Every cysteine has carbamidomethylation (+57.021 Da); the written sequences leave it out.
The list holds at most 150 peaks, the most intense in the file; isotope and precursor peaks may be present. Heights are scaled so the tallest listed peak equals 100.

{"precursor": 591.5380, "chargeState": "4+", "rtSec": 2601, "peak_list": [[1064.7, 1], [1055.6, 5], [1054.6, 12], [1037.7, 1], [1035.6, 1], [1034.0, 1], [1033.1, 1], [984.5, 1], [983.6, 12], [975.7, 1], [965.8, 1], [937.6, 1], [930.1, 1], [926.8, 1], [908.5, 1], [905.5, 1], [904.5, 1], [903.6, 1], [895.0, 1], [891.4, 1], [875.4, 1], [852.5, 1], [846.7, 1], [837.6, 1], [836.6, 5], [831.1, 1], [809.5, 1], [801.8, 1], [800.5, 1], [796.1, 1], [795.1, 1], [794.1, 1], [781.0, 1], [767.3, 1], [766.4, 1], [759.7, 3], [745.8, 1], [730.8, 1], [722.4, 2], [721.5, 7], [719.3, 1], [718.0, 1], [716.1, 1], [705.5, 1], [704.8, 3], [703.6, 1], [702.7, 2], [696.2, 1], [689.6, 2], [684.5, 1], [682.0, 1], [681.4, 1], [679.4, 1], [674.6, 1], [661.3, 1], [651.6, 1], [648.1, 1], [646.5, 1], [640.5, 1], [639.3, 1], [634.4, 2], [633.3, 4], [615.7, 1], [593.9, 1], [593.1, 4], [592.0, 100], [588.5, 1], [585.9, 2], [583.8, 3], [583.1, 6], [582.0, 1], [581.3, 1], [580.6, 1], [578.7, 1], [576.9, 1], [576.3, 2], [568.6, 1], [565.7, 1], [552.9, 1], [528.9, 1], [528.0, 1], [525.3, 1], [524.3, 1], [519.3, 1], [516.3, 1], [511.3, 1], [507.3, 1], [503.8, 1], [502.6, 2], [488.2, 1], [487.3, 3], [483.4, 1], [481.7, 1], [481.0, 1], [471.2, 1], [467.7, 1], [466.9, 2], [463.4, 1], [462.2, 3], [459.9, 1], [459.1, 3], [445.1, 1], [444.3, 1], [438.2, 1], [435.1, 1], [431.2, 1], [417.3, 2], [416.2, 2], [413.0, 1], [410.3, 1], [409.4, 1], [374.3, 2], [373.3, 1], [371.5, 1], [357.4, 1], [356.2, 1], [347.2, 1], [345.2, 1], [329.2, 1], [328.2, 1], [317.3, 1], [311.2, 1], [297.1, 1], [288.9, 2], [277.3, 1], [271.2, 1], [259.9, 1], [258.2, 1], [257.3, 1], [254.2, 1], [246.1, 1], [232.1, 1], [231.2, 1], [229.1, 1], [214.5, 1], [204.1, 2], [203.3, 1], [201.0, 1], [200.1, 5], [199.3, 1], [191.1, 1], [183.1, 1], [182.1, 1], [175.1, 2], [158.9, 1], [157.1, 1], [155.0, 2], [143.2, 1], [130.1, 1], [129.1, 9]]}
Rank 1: GAAVGGVAGHMAGHGVMGAAAGCALGR
Match probability: 0.50
Next best: GAAVGGVAGHMAGHGVMGAAAGCAIGR, 0.50
The sequence fits with Ile and with Leu.
Measured neutral mass: 2362.123 Da
Fragment matches (first sequence): b2+ (129.1), y1+ (175.1), b3+ (200.1), y2+ (232.1), y5++ (288.9), y3+ (345.2), b5+ (356.2), y4+ (416.2), y5+ (576.3), y6+ (633.3), y6+ 13C (634.4), b18++ (759.7), y17++ (794.1), b19++ (795.1), y10+ (903.6), b11+ (908.5)

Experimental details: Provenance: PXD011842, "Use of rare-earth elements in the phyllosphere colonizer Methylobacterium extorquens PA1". Material from Methylorubrum extorquens PA1 was analysed. Cells lysed in 8 M urea by sonication, reduced with TCEP, alkylated with iodoacetamide, trypsin-digested, C18-desalted; nanoLC on a 50 cm EASY-Spray C18 column, Orbitrap Fusion DDA top-speed with HCD and ion-trap MS2. Recorded for this sample: strain: PA1; material: bacterial cells; setting: in planta (Arabidopsis thaliana phyllosphere). Digestion enzyme: trypsin. Mass spectrometer Orbitrap Fusion, fragmentation HCD. MS2 resolution: low (0.5 m/z tolerance).